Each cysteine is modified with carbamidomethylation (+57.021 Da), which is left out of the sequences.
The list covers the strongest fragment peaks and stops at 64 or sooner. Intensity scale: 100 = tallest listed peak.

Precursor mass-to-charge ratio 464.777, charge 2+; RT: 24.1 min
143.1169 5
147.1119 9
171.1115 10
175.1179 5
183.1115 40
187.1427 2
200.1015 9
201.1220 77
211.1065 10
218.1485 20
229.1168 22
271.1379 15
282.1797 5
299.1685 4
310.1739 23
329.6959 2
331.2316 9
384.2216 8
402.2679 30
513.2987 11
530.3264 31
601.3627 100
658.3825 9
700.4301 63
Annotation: 147.1119 is y(1); 218.1485 is y(2); 331.2316 is y(3); 402.2679 is y(4); 530.3264 is y(5); 601.3627 is y(6); 700.4301 is y(7); 229.1168 is b(2); 513.2987 is y(5)-NH3; 211.1065 is b(2)-H2O; 310.1739 is b(3)-H2O; 201.1220 is a(2); 143.1169 is internal VA-CO; 171.1115 is internal VA; 200.1015 is internal AQ; 271.1379 is internal AQA; 299.1685 is internal VAQ; 384.2216 is internal AQAL
Best match: EVVAQALAK
Estimated probability: 99%
Next best: none found
Monoisotopic mass: 927.5389 Da; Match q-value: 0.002; Neutral mass: 927.539 Da; Order taken from the database: E1-V2

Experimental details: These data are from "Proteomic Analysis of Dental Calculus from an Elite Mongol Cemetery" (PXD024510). Conditions of this sample: organism: Homo sapiens; material: dental calculus (archaeological); extract: SP3 protein extraction, trypsin digest. Proteins were subjected to digestion with trypsin. What were the spectra measured on? Q Exactive.